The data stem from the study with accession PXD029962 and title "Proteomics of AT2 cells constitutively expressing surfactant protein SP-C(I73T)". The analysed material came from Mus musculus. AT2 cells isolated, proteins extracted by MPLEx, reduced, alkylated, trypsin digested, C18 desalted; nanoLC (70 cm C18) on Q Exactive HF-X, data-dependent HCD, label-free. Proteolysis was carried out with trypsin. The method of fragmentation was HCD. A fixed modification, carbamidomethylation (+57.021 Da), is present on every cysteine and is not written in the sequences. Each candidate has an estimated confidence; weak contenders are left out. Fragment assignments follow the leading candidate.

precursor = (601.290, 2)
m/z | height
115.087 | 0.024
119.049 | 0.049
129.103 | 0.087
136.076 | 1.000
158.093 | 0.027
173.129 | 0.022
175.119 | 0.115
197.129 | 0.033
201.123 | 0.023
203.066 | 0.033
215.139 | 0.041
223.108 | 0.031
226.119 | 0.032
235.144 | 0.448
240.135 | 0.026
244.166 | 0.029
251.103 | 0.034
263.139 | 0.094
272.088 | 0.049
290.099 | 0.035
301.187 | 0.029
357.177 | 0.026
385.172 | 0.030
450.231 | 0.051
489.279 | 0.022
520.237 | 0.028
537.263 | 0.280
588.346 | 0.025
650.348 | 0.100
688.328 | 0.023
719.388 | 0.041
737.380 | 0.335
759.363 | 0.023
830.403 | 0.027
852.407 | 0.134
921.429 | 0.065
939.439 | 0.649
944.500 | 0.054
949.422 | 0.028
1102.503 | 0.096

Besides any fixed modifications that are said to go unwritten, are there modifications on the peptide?
No, none to report.

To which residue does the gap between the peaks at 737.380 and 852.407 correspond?
They sit 115.027 apart, and that matches aspartate (D) (residue mass 115.027).

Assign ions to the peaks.
175.119 [y1 +R], 450.231 [y4 +SST], 537.263 [y5 +S], 650.348 [y6 +I], 737.380 [y7 +S], 852.407 [y8 +D], 939.439 [y9 +S], 1102.503 [y10 +Y], 263.139 [b2 +VY], 158.093 [y1-NH3], 520.237 [y5-NH3], 921.429 [y9-H2O], 235.144 [a2], 173.129 [SI-CO internal], 201.123 [SI internal], 203.066 [SD internal], 223.108 [YS-CO internal], 251.103 [YS internal], 272.088 [SDS-H2O internal], 290.099 [SDS internal], 136.076 [immonium Y]

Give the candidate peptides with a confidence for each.
1) VYSDSISSSTR (confident, 99%)

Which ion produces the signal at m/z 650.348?
m/z 650.348 corresponds to y6, i.e. the last 6 residues (ISSSTR), charge 1+.

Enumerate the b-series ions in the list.
b2.